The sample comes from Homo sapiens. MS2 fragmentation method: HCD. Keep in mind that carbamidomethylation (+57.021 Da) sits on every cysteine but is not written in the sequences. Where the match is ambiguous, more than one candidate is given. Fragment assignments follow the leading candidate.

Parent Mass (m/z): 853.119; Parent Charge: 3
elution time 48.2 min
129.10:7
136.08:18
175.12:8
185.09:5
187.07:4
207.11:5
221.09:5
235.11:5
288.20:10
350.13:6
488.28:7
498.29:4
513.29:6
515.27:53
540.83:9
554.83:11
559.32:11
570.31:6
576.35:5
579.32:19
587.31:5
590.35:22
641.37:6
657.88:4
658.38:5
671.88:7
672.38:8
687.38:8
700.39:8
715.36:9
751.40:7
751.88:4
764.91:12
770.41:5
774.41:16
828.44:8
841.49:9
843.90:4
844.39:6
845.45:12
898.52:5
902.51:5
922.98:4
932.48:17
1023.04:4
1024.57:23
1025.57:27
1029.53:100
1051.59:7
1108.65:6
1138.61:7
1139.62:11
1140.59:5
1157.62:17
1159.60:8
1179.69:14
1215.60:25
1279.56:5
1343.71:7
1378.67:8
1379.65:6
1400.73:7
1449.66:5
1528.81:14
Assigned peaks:
175.12 → y1
288.20 → y2
488.28 → y4
559.32 → y5
687.38 → y6
774.41 → y7
845.45 → y8
932.48 → y9
1029.53 → y10
515.27 → y10(2+)
1215.60 → y12
1378.67 → y13
641.37 → b5
841.49 → b7
898.52 → b8
498.29 → b9(2+)
1108.65 → b10
554.83 → b10(2+)
1179.69 → b11
590.35 → b11(2+)
671.88 → b12(2+)
700.39 → b13(2+)
1528.81 → b14
764.91 → b14(2+)
185.09 → int(PS)
187.07 → int(GE)
207.11 → int(AY-CO)
221.09 → int(YG)
235.11 → int(AY)
350.13 → int(YGE)
136.08 → imm. Y
672.38 → b12(2+)+i
Assignment: KYVIHTVGPIAYGEPSASQAAELR
Posterior probability: 0.99
Mods: none
Theoretical neutral mass: 2556.3336 Da
Cleavages seen: 17 of 23
Protein's organism: Homo sapiens
Measured neutral mass: 2556.335 Da